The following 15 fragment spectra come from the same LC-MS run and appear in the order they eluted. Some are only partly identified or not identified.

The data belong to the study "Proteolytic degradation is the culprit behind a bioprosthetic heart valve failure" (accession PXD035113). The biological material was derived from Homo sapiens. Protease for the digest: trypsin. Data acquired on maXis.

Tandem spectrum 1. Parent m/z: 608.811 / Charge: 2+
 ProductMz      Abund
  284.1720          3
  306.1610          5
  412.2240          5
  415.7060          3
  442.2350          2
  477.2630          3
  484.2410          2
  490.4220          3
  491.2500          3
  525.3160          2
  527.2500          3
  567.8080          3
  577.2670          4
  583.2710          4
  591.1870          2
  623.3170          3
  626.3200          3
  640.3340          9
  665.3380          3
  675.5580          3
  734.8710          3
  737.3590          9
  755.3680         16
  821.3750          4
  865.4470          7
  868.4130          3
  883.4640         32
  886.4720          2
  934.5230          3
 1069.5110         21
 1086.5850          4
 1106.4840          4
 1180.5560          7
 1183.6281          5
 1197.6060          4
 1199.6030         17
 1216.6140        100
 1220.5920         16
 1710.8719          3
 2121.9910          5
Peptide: FWKDN[Deamidated]LQHK
How sure: secure, 98%
PTMs: deamidation on N5; Monoisotopic mass: 1215.6037 Da; Order taken from the database: F1-W2, H8-K9
Ion assignments: 1216.6140 is precursor, 883.4640 is y7, 755.3680 is y6, 640.3340 is y5, 737.3590 is y6-H2O, 865.4470 is y7-H2O, 412.2240 is y3, 306.1610 is a2, 577.2670 is b4, 527.2500 is b8-NH3²⁺, 623.3170 is y5-NH3, 284.1720 is y2, 442.2350 is y7²⁺, 525.3160 is y4

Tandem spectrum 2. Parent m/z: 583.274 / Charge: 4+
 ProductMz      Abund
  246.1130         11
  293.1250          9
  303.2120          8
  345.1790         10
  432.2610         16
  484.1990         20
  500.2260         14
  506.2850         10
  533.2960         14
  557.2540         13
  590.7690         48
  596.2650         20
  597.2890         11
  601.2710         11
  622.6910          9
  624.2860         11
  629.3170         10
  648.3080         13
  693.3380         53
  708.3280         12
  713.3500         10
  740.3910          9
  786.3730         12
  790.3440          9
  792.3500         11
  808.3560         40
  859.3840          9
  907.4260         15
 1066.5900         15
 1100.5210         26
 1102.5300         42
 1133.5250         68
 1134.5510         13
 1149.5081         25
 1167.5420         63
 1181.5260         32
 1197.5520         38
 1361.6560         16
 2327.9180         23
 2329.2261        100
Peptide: HSVC[Carbamidomethyl]IN[Deamidated]GKWNPEVDC[Carbamidomethyl]TEKR
How sure: probable, 85%
PTMs: carbamidomethylation on C4, deamidation on N6 and carbamidomethylation on C15; Monoisotopic mass: 2329.0580 Da; Order taken from the database: H1-C4, N6-W9, P11-E12, K18-R19
Ion assignments: 1133.5250 is y9, 693.3380 is y5, 590.7690 is b10-NH3²⁺, 808.3560 is y6, 1197.5520 is b10, 484.1990 is b4, 432.2610 is y3, 907.4260 is y7, 533.2960 is y4, 708.3280 is y11-H2O²⁺, 624.2860 is y10²⁺, 597.2890 is b5, 790.3440 is y6-H2O, 303.2120 is y2

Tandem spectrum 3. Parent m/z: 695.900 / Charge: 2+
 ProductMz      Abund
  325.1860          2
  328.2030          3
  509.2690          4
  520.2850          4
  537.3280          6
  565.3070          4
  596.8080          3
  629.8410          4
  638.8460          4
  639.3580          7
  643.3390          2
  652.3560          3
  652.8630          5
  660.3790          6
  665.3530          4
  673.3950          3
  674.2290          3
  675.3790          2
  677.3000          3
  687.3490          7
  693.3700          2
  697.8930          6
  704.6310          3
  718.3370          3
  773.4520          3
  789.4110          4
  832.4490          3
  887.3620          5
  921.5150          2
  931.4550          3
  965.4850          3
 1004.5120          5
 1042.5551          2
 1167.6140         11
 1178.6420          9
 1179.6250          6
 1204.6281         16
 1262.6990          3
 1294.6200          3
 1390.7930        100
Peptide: LVDK[Carbamidomethyl]FLEDVKK
How sure: outside chance, 20%
Other possibilities: LVD[Carbamidomethyl]KFLEDVKK (outside chance, 15%)
Ion assignments for the leading candidate: 1390.7930 is precursor, 1178.6420 is y9, 639.3580 is y10²⁺, 660.3790 is b5, 509.2690 is b8²⁺, 773.4520 is b6, 643.3390 is b5-NH3

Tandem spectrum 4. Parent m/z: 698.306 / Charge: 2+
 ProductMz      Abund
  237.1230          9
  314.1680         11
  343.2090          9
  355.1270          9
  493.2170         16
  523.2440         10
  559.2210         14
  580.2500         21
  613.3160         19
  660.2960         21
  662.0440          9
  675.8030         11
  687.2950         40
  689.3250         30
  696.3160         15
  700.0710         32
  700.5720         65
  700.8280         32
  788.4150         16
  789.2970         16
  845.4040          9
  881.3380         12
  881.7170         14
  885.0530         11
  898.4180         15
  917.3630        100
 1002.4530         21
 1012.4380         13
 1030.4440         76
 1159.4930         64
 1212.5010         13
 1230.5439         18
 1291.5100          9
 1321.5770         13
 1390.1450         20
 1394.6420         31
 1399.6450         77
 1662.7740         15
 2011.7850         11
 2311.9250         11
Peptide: TEHYEEQIEAF
How sure: secure, 98%
PTMs: none; Monoisotopic mass: 1394.5990 Da; Order taken from the database: T1-E6
Ion assignments: 917.3630 is b7, 1030.4440 is b8, 1159.4930 is b9, 580.2500 is b9²⁺, 1002.4530 is a8, 1230.5439 is b10, 789.2970 is b6, 1212.5010 is b10-H2O, 1012.4380 is b8-H2O, 314.1680 is int(IEA), 237.1230 is y2

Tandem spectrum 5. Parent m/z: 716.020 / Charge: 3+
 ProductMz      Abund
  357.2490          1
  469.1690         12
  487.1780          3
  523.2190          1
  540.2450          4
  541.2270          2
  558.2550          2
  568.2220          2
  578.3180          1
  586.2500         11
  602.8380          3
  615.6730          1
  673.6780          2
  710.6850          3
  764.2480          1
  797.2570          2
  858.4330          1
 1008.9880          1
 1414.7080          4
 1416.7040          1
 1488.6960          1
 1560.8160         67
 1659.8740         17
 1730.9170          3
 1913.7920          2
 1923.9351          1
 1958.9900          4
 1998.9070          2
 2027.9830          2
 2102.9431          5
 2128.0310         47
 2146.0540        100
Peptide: EGDNAVPMQHNNRPTQPLK
How sure: probable, 90%
PTMs: none; Monoisotopic mass: 2145.0385 Da; Order taken from the database: G2-N4, P7-Q9, H10-Q16, P17-K19
Ion assignments: 2146.0540 is precursor, 1560.8160 is y13, 1659.8740 is y14, 469.1690 is b5-H2O, 586.2500 is b6, 1730.9170 is y15, 602.8380 is y10²⁺, 487.1780 is b5, 558.2550 is a6, 1008.9880 is y18²⁺, 357.2490 is y3

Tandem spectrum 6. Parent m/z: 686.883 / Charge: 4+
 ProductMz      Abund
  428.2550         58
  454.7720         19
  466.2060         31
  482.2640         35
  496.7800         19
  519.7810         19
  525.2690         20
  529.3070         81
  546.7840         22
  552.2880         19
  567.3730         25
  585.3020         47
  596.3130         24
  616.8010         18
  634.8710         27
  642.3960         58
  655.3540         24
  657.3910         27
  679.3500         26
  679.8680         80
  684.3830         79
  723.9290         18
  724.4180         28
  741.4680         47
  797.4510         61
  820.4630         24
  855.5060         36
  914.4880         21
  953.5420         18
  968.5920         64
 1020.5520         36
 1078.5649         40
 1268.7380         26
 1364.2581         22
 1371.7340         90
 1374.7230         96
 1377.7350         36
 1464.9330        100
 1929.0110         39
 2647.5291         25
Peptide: AAQKADVLT[Dehydrated]TGAGNPVGDKLNVITVGPR
How sure: outside chance, 20%
Other possibilities: AAQKADVLTT[Dehydrated]GAGNPVGDKLNVITVGPR (outside chance, 20%)
Ion assignments for the leading candidate: 529.3070 is y5, 968.5920 is y9, 797.4510 is b8, 428.2550 is y4, 642.3960 is y6, 585.3020 is b6, 741.4680 is y7, 1377.7350 is b15, 855.5060 is y8, 1020.5520 is b11-H2O, 482.2640 is b10-H2O²⁺, 724.4180 is y14-NH3²⁺, 634.8710 is y12²⁺, 1268.7380 is y12, 546.7840 is b12-NH3²⁺, 519.7810 is b11²⁺, 723.9290 is y14-H2O²⁺

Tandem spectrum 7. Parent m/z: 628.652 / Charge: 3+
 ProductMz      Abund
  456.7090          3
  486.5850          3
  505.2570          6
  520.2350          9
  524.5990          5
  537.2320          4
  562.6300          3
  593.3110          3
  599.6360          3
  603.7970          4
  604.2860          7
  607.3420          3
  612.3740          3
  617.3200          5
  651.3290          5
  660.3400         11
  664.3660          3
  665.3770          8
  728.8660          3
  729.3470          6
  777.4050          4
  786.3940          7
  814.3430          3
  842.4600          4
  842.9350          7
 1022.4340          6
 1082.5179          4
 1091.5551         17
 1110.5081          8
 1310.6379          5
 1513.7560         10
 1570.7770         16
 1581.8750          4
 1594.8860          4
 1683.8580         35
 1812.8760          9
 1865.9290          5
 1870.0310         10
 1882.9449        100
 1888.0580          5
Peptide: AELGGHLDQQVEEFRR
How sure: secure, 99%
PTMs: none; Monoisotopic mass: 1882.9286 Da; Order taken from the database: Q9-E12, E13-R16
Ion assignments: 1683.8580 is y14, 1091.5551 is y8, 1570.7770 is y13, 660.3400 is y10²⁺, 1513.7560 is y12, 1812.8760 is y15, 651.3290 is y10-H2O²⁺, 603.7970 is y9²⁺, 607.3420 is y4, 728.8660 is y11²⁺

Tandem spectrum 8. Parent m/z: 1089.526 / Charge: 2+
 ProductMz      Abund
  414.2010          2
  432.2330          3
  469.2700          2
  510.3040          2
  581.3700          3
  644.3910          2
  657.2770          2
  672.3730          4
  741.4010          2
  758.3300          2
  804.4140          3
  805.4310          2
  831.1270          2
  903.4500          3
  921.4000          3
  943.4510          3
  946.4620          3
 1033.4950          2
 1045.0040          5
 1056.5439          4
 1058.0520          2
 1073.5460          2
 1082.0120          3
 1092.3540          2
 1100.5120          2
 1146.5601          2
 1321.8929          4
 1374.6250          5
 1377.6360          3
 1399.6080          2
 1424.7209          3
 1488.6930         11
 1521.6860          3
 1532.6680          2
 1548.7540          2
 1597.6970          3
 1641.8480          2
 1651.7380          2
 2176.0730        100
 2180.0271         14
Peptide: AIQLTYNPDESSKPNMIDAA
How sure: probable, 90%
PTMs: none; Monoisotopic mass: 2177.0310 Da; Order taken from the database: A1-T5, P8-E10, S12-A19
Ion assignments: 1488.6930 is y14, 1374.6250 is y13, 1045.0040 is b19²⁺, 672.3730 is b6-H2O, 804.4140 is b7, 943.4510 is b17-NH3²⁺, 946.4620 is y9, 1651.7380 is y15, 1033.4950 is y10

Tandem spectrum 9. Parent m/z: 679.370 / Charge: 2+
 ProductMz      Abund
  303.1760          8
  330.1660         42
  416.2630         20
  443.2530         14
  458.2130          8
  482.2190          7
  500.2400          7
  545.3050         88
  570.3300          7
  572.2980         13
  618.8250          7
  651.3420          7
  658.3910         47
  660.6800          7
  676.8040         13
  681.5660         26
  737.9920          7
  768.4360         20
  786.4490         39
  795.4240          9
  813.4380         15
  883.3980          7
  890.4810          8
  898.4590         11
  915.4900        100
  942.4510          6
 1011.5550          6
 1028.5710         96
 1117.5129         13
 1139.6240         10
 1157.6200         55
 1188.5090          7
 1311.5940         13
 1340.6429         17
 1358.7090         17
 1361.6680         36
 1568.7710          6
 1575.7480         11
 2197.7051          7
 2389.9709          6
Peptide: SLEIEQLELQR
How sure: secure, 99%
PTMs: none; Monoisotopic mass: 1356.7249 Da; Order taken from the database: S1-L2, Q10-R11
Ion assignments: 915.4900 is y7, 1028.5710 is y8, 545.3050 is y4, 1157.6200 is y9, 658.3910 is y5, 330.1660 is b3, 786.4490 is y6, 416.2630 is y3, 768.4360 is y6-H2O, 813.4380 is b7, 443.2530 is b4, 572.2980 is b5, 898.4590 is y7-NH3, 1139.6240 is y9-H2O, 795.4240 is b7-H2O, 303.1760 is y2, 500.2400 is int(EIEQ), 1011.5550 is y8-NH3

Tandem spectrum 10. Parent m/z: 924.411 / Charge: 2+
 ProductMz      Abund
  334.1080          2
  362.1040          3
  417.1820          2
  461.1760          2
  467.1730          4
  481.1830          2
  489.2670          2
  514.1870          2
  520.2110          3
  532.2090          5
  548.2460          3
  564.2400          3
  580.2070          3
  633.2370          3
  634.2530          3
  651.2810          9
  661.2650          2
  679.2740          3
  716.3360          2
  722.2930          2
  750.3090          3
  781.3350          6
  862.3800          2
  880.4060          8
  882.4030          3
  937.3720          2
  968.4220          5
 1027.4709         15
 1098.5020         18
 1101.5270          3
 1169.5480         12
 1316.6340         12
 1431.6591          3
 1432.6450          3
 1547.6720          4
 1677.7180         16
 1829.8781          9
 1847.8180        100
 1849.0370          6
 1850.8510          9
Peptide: AVMDDFAAFVEK[Carbamidomethyl]C[Carbamidomethyl]C[Carbamidomethyl]K
How sure: uncertain, 45%
Other possibilities: AVMDDFAAFVE[Carbamidomethyl]KC[Carbamidomethyl]C[Carbamidomethyl]K (outside chance, 30%)
Ion assignments for the leading candidate: 1847.8180 is precursor, 1098.5020 is y8, 1677.7180 is y13, 1027.4709 is y7, 1169.5480 is y9, 1316.6340 is y10, 651.2810 is a6, 880.4060 is y6, 781.3350 is y5, 532.2090 is b5, 968.4220 is b9, 467.1730 is y3, 679.2740 is b6, 750.3090 is b7, 362.1040 is int(MDD), 1431.6591 is y11, 661.2650 is b6-H2O, 417.1820 is b4, 716.3360 is y11²⁺, 862.3800 is y6-H2O

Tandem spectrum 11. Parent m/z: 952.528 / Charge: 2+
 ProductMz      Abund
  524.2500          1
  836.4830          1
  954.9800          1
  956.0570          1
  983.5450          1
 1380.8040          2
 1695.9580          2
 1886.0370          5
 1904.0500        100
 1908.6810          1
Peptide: HASLDKFLASVSTVLTSK
How sure: uncertain, 60%
Ion assignments: 1904.0500 is precursor, 1380.8040 is y13, 1695.9580 is y16, 524.2500 is b5, 983.5450 is b9

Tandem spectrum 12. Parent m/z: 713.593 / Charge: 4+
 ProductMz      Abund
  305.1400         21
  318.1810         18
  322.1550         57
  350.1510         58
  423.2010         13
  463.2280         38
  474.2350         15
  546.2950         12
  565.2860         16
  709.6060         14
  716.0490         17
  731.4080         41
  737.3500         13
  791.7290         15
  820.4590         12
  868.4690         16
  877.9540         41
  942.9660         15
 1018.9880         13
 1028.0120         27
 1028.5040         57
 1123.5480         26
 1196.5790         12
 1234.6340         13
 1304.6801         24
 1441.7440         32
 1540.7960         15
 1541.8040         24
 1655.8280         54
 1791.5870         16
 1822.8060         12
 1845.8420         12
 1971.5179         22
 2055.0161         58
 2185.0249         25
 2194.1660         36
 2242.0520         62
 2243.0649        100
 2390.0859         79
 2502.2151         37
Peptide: no peptide assigned

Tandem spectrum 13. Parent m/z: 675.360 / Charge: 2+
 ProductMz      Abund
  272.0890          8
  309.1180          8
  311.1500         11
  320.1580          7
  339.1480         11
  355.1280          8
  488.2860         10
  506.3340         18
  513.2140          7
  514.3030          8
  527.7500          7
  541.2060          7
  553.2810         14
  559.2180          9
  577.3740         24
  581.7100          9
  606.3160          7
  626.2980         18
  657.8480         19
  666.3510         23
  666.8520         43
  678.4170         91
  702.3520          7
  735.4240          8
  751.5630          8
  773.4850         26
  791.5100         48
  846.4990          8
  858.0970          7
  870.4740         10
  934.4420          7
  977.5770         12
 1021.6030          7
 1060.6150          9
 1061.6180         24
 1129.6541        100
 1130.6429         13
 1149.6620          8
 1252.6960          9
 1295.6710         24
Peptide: DSST[Dehydrated]WLTAFVLK
How sure: favoured, 65%
Other possibilities: D[Dehydrated]SSTWLTAFVLK (outside chance, 15%); DSS[Dehydrated]TWLTAFVLK (outside chance, 5%)
Ion assignments for the leading candidate: 1129.6541 is y10-H2O, 678.4170 is y6, 791.5100 is y7, 666.8520 is precursor-NH3²⁺, 773.4850 is y7-H2O, 577.3740 is y5, 666.3510 is precursor-H2O²⁺, 506.3340 is y4, 1130.6429 is y10-NH3, 977.5770 is y8, 559.2180 is b5, 1060.6150 is y9, 355.1280 is b4-H2O, 272.0890 is b3-H2O, 541.2060 is b5-H2O, 320.1580 is int(TAF)

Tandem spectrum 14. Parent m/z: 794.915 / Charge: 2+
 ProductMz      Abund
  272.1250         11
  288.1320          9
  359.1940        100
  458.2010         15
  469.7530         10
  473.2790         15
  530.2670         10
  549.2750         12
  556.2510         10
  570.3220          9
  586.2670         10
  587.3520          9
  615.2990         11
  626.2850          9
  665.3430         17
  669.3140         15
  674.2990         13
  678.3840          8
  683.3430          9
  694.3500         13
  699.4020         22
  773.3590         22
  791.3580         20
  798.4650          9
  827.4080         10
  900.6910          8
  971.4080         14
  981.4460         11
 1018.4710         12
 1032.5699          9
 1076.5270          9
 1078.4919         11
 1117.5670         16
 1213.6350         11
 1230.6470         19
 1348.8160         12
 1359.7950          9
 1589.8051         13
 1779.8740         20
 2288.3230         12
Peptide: VDDGVASFVLNLPSGV
How sure: probable, 90%
PTMs: none; Monoisotopic mass: 1587.8144 Da; Order taken from the database: V1-A6, S7-F8, L10-N11, P13-V16
Ion assignments: 359.1940 is y4, 773.3590 is b8-H2O, 699.4020 is y7, 791.3580 is b8, 1230.6470 is b12, 1117.5670 is b11, 272.1250 is int(DGV), 626.2850 is b7-H2O, 1032.5699 is y10, 798.4650 is y8

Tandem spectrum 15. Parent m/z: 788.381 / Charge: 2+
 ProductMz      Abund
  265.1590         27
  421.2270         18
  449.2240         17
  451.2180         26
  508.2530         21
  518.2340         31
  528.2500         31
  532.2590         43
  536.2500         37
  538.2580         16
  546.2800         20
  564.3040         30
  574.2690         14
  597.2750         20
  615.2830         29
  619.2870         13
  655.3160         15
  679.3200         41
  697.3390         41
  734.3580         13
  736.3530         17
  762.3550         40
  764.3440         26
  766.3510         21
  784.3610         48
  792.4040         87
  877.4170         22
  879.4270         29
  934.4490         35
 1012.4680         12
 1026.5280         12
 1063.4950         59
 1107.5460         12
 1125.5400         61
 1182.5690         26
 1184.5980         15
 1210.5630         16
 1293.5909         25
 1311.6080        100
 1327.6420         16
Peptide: TFPGFFSPMLGEFV
How sure: secure, 99%
PTMs: none; Monoisotopic mass: 1574.7479 Da; Order taken from the database: T1-F2, P3-F6, P8-M9, F13-V14
Ion assignments: 1311.6080 is b12, 792.4040 is y7, 1125.5400 is b10, 784.3610 is b7, 532.2590 is b5-H2O, 697.3390 is b6, 679.3200 is b6-H2O, 536.2500 is int(PGFFS), 528.2500 is int(PMLGE), 564.3040 is y5, 879.4270 is y8, 265.1590 is y2, 1182.5690 is b11, 451.2180 is y4, 1293.5909 is b12-H2O, 766.3510 is b7-H2O, 1327.6420 is y12, 1107.5460 is b10-H2O, 1012.4680 is b9